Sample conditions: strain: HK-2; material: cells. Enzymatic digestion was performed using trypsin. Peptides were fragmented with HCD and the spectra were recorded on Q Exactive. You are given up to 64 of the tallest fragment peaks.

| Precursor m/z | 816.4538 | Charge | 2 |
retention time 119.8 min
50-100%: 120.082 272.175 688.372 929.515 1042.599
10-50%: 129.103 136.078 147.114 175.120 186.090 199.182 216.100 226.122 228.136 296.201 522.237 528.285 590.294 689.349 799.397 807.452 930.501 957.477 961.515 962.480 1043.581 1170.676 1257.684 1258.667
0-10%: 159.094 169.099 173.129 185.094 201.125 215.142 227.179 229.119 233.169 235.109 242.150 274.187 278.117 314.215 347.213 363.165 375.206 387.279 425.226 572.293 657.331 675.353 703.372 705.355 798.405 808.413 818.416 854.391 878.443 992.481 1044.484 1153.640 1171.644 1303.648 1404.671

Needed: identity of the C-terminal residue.
Arginine [R].

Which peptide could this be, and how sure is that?
GGLFSQILQGEDIVR
Match confidence: 99%
Not ruled out: none in contention

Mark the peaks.
imm. F 120.082 | y1 175.120 | internal QG 186.090 | internal IL-CO 199.182 | internal DI-CO 201.125 | internal SQ 216.100 | internal IL 227.179 | b3 228.136 | internal DI 229.119 | internal FS 235.109 | internal QI 242.150 | y2 274.187 | a4 347.213 | b4 375.206 | y3 387.279 | b6-H2O 572.293 | b6 590.294 | y6 688.372 | b7 703.372 | y7-H2O 798.405 | y7-NH3 799.397 | p-H2O++ 807.452 | y8 929.515 | y9 1042.599 | y10-NH3 1153.640 | y10 1170.676 | y11 1257.684

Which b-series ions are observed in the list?
b3, b4, b6 and b7.

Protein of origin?
Apoptosis inhibitor 5 (API5, Q9BZZ5), residues 134 to 148.